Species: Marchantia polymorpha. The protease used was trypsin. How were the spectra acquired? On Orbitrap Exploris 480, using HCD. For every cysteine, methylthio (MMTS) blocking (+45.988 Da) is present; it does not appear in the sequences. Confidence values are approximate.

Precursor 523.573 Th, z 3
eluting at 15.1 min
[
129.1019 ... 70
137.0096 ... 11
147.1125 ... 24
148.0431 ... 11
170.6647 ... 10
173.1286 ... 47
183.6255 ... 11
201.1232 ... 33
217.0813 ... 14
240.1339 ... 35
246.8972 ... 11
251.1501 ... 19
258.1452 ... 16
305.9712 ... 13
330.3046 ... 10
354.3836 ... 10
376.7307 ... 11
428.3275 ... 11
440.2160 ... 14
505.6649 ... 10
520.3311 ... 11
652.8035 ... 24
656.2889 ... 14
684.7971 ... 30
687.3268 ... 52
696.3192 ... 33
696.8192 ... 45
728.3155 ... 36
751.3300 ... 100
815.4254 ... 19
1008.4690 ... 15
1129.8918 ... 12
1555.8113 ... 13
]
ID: LSGSSEEKPSSGM[Oxidation]EK (99%)
Molecular formula: C62H105N17O28S | Calculated mass: 1567.7036 Da | Share of listed intensity explained: 78% | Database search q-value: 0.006 | Protein: NADH:ubiquinone oxidoreductase intermediate-associated protein 30 domain-containing protein (AXG93_3658s1030, A0A176VM39) | Taxon: Marchantia polymorpha | Residues whose order the peaks leave open: S4-E6, P9-E14
Marked peaks: 129.1019 y1-H2O, 147.1125 y1, 173.1286 a2, 201.1232 b2, 217.0813 int SE, 240.1339 b3-H2O, 258.1452 b3, 440.2160 y8^2, 652.8035 y13-CH4SO^2, 656.2889 y12^2, 684.7971 y13^2, 687.3268 y7-CH4SO, 696.3192 y14-CH4SO^2, 696.8192 y14-CH4SO^2 iso1, 728.3155 y14^2, 751.3300 y7, 815.4254 y8-CH4SO, 1008.4690 y9